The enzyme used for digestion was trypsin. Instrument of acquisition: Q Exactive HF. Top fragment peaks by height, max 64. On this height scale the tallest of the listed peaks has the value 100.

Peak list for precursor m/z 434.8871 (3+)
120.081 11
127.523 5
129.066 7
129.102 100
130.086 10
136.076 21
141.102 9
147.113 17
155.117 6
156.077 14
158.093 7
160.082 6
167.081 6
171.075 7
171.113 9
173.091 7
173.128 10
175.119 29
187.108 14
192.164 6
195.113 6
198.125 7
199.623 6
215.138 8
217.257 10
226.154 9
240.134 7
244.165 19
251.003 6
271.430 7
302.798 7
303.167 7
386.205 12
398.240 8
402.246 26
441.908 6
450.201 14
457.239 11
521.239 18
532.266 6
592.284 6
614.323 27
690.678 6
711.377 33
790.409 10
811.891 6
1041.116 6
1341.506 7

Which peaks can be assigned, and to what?
711.38 → y(6)
175.12 → y(1)
614.32 → y(5)
402.25 → y(3)
521.24 → b(5)
450.20 → b(4)
386.21 → b(4)-CH4SO
457.24 → b(5)-CH4SO
303.17 → b(3)
158.09 → y(1)-NH3
240.13 → internal-AAP
198.13 → b(2)-H2O

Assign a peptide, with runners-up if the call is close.
KSSM[+15.9949]AAPPDNLR, 99%

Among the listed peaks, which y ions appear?
y1, y3, y5 and y6.